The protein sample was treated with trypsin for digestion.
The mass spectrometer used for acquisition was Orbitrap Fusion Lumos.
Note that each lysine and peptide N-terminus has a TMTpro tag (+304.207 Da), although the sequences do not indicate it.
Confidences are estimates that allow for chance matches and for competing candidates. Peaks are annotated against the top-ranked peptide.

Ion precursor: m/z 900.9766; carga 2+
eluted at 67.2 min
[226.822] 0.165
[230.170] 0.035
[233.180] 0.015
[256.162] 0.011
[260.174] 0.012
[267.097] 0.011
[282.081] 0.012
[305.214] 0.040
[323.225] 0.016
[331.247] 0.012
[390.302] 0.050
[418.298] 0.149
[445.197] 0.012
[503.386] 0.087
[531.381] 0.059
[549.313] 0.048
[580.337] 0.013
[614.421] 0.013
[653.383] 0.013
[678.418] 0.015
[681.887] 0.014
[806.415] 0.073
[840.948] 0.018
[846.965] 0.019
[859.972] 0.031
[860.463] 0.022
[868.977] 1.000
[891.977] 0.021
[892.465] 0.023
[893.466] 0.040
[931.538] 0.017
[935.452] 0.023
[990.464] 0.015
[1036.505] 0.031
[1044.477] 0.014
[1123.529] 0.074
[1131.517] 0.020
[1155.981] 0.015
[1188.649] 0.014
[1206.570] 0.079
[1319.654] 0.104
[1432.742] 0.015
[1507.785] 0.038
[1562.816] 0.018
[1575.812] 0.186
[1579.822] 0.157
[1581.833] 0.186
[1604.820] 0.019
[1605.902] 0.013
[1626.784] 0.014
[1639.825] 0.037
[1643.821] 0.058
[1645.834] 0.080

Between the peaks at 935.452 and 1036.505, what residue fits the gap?
For a gap of 101.053, the match is threonine (T), with residue mass 101.048.

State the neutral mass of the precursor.
1799.939 Da, i.e. (m/z − 1.00728) × 2.

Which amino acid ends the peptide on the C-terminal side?
Arginine (R).

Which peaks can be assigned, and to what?
305.214 (cleaved tag); 390.302 (a1); 418.298 (b1); 503.386 (a2); 531.381 (b2); 549.313 (y4); 614.421 (b3-CH4SO); 678.418 (b3); 806.415 (y6); 868.977 (precursor-CH4SO++); 891.977 (precursor-H2O++); 892.465 (precursor-NH3++); 931.538 (b6-CH4SO); 935.452 (y7); 1036.505 (y8); 1123.529 (y9); 1188.649 (b8-CH4SO); 1206.570 (y10-CH4SO); 1319.654 (y11-CH4SO)

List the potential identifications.
LIM[Oxidation]STEQENFIR - 99%

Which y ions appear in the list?
y4, y6, y7, y8 and y9.